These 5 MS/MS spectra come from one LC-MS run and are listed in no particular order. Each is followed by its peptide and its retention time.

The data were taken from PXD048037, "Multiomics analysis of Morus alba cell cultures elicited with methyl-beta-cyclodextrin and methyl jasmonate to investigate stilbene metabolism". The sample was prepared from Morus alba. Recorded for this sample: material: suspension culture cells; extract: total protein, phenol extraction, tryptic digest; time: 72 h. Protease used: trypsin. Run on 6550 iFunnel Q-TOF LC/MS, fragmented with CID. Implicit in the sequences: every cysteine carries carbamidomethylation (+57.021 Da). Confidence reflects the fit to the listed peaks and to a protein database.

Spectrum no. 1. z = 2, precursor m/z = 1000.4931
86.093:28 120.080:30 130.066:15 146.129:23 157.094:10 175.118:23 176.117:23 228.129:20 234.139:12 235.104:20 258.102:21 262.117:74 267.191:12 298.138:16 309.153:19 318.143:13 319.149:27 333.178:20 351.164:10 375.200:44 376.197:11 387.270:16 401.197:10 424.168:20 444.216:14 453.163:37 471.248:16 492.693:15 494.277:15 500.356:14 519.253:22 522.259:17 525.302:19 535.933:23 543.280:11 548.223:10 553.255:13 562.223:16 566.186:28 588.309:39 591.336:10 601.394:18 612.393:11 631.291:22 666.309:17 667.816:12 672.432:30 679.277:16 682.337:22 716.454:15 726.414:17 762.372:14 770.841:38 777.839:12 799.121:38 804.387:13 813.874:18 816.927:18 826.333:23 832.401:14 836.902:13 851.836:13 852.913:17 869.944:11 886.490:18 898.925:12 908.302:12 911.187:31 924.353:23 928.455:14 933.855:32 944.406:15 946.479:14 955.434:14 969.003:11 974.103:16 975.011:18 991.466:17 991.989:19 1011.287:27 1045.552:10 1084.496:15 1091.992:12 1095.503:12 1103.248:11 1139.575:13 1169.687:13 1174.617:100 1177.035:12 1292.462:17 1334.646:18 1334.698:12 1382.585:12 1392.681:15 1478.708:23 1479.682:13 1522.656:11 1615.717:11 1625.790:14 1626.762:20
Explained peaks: 1174.62 is y11+ | 262.12 is b2+ | 375.20 is b3+ | 672.43 is y6+ | 120.08 is imm(F) | 86.09 is imm(L/I) | 175.12 is y1+ | 1478.71 is y14+ | 991.99 is parent-NH3++ | 601.39 is y5+ | 1334.65 is y12+ | 522.26 is b4+ | 666.31 is b6+ | 991.47 is parent-H2O++ | 387.27 is y3+ | 494.28 is a4+ | 1625.79 is y15+ | 500.36 is y4+ | 804.39 is y15-H2O++ | 667.82 is y12++ | 869.94 is y16++
Sequences that fit: {"FNIFSGCPSGCTATIVLR": "near certain, 99%"}
Recorded at 79.5 min

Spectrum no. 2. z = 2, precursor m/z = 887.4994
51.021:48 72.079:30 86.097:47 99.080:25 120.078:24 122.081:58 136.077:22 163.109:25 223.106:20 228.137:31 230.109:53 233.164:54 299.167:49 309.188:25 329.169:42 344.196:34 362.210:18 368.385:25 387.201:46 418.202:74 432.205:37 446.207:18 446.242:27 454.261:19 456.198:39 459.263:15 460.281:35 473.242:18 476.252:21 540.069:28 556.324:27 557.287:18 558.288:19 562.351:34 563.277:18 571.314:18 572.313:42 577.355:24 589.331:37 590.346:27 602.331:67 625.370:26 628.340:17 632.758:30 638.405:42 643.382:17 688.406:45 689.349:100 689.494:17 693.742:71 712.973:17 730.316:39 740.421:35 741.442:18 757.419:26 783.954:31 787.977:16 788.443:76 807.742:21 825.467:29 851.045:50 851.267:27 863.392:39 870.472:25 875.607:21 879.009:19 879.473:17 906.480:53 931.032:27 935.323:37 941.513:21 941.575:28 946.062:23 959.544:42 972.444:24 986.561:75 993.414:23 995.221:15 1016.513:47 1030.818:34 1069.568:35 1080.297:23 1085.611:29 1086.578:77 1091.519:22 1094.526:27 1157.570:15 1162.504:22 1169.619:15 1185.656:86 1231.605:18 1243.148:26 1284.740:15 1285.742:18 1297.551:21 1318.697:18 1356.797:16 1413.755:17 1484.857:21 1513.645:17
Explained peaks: 689.35 is y7+ | 1185.66 is y12+ | 1086.58 is y11+ | 986.56 is b9+ | 418.20 is y4+ | 602.33 is y6+ | 233.16 is a2+ | 86.10 is imm(L/I) | 688.41 is b6+ | 572.31 is b5-NH3+ | 589.33 is b5+ | 1069.57 is y11-NH3+ | 344.20 is b3-H2O+ | 72.08 is imm(V) | 757.42 is y15++ | 870.47 is b8-NH3+ | 120.08 is imm(F) | 941.51 is y10-NH3+ | 1484.86 is b15+ | 362.21 is b3+ | 1285.74 is y13+ isotope | 571.31 is b5-H2O+ | 473.24 is b4-NH3+ | 1356.80 is b13+ | 1284.74 is y13+
Sequences that fit: {"FLTQVVQAVVSAIGADR": "near certain, 99%"}
Recorded at 114.9 min

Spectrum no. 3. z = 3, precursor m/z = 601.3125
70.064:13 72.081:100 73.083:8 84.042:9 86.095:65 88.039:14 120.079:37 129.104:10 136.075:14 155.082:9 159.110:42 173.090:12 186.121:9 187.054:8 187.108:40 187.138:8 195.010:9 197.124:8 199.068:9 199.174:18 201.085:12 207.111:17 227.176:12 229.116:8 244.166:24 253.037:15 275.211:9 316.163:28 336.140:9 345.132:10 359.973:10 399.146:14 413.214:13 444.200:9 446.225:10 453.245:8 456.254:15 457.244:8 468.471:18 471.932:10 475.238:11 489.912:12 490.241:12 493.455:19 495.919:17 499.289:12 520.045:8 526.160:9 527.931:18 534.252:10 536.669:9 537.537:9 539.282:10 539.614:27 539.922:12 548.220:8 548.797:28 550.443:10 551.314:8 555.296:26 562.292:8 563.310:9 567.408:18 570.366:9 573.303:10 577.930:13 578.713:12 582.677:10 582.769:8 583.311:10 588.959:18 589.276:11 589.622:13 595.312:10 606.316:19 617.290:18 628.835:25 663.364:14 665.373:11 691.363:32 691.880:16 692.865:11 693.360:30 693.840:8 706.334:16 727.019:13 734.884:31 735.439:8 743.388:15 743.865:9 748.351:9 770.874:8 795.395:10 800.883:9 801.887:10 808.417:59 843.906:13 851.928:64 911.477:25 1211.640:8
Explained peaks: 72.08 is imm(V) | 86.10 is imm(L/I) | 851.93 is y16++ | 808.42 is y15++ | 159.11 is a2+ | 187.11 is b2+ | 120.08 is imm(F) | 691.36 is y13++ | 734.88 is y14++ | 548.80 is y10++ | 316.16 is b3-H2O+ | 911.48 is y8+ | 244.17 is y2+ | 606.32 is y11++ | 706.33 is b7+ | 456.25 is y8++ | 88.04 is imm(D) | 70.06 is imm(P) | 539.28 is y15+++ | 446.23 is b9++ | 595.31 is parent-H2O+++ | 573.30 is b6-H2O+ | 186.12 is internal-GK | 570.37 is y5+ | 73.08 is imm(V) isotope | 770.87 is b15-H2O++ | 1211.64 is y11+ | 229.12 is internal-ID
Sequences that fit: {"VSFSGIDGKPEDVLNPK": "very likely, 90%"}
Recorded at 57.0 min

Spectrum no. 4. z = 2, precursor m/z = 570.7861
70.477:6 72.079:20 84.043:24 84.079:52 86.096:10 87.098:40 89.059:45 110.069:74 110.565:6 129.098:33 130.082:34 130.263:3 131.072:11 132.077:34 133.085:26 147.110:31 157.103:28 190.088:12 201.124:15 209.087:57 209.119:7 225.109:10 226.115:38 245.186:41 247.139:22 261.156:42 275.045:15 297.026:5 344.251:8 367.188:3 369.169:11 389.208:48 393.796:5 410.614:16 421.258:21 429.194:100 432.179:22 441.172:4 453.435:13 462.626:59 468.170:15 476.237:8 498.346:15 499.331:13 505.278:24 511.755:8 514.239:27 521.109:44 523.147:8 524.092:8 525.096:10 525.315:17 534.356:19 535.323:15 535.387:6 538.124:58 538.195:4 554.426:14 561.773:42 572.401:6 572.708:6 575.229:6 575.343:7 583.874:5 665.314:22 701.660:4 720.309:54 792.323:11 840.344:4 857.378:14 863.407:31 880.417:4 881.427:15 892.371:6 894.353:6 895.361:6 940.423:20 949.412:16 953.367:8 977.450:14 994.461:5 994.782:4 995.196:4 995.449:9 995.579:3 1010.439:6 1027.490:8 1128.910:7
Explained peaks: 110.07 is imm(H) | 720.31 is y6+ | 84.08 is imm(K-NH3) | 389.21 is y3+ | 561.77 is parent-H2O++ | 261.16 is y2+ | 147.11 is y1+ | 84.04 is imm(E-H2O) | 665.31 is b6+ | 421.26 is b4+ | 977.45 is b9-NH3+ | 86.10 is imm(L/I) | 476.24 is y4+ | 994.46 is b9+ | 880.42 is b8+
Sequences that fit: {"HGLLDESQNK": "very likely, 90%"}
Recorded at 11.8 min

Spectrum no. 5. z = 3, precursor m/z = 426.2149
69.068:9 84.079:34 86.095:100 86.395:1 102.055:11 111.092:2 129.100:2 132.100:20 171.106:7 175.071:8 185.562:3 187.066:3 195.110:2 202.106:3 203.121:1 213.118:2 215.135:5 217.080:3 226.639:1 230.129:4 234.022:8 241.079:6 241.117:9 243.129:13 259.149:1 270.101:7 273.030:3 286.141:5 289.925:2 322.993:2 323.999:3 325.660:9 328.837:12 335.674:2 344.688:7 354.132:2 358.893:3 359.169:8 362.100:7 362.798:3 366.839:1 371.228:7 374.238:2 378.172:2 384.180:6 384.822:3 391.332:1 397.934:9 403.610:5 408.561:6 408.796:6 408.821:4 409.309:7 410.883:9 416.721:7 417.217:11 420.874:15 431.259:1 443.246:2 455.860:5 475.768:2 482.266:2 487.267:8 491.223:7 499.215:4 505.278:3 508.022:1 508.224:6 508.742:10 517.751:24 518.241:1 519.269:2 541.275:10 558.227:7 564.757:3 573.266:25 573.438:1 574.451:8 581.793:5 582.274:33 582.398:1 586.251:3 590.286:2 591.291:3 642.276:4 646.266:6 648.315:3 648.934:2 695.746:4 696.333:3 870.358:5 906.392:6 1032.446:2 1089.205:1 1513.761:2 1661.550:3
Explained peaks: 86.10 is imm(L/I) | 84.08 is imm(K-NH3) | 582.27 is y10++ | 573.27 is b10++ | 517.75 is y9++ | 132.10 is y1+ | 243.13 is b2+ | 102.06 is imm(E) | 508.74 is b9++ | 371.23 is b3+ | 906.39 is y8+ | 215.14 is a2+ | 564.76 is b10-NH3++ | 648.32 is y6+ | 378.17 is b7-H2O++ | 482.27 is b4-H2O+
Sequences that fit: {"IEKEESGKDEL": "near certain, 99%"}
Recorded at 14.3 min